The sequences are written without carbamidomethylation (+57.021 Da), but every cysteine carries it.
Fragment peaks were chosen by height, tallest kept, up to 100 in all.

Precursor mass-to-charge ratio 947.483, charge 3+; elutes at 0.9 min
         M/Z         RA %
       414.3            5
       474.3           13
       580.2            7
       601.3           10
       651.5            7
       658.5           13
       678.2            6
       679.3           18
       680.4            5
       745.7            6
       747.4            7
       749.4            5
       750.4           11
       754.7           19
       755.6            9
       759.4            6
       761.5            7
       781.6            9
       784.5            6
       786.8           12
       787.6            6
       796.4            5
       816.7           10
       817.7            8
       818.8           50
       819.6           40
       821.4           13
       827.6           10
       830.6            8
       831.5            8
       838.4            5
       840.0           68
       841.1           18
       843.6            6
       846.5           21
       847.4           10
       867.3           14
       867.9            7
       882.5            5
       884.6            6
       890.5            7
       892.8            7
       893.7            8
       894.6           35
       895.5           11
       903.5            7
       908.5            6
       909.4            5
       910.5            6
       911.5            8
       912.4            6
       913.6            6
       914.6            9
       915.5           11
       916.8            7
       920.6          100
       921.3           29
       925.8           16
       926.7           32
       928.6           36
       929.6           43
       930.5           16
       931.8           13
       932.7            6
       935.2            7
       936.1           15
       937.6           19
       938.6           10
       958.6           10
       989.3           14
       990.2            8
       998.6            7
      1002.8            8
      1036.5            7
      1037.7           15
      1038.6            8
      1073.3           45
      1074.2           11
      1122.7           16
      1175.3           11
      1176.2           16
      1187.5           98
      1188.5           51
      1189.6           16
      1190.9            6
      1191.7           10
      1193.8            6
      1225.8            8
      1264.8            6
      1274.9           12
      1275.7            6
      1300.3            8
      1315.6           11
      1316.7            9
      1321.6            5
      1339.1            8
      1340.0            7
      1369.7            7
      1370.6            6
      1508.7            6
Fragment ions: y4 474.3, y7 747.4, y8 846.5, y11 1187.5, y12 1315.6, y12 2+ 658.5, y14 2+ 781.6, y16 2+ 894.6, y17 2+ 958.6, y19 2+ 1037.7, y20 2+ 1073.3, y21 2+ 1122.7, y23 2+ 1264.8, y24 2+ 1300.3, b8 838.4, b15 2+ 827.6, b6-NH3 679.3, b7-H2O 749.4, b7-NH3 750.4, b8-NH3 821.4, b9-NH3 908.5, b10-NH3 1036.5, b18-H2O 2+ 989.3, b16-H2O 2+ or y24 3+ 867.3, b6-NH3 iso1 680.4, y8 iso1 847.4, y11 iso1 1188.5, y12 iso1 1316.7
First choice: QLAM[Oxidation]HVAASKPEFVKPEDVSADVVEK - firm, 99%
Formula: C125H202N32O41S
Backbone bonds with an ion: 14 of 25
Precursor neutral mass: 2839.427 Da
Order taken from the database: Q1-L2, M4-H5, P11-E12, F13-V14, P16-D18, S20-D22, V23-K26

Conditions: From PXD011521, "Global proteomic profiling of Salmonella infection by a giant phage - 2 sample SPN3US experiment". The study profiles the proteome of Salmonella enterica serovar Typhimurium cells infected with the giant phage SPN3US. It compares them with an uninfected culture at 20 minutes post infection. Each sample's gel lane was cut into six slices that were analysed separately. The digesting enzyme was trypsin. Instrument | LTQ Orbitrap Velos. Fragments were measured at unit resolution, so match them within 0.5 m/z.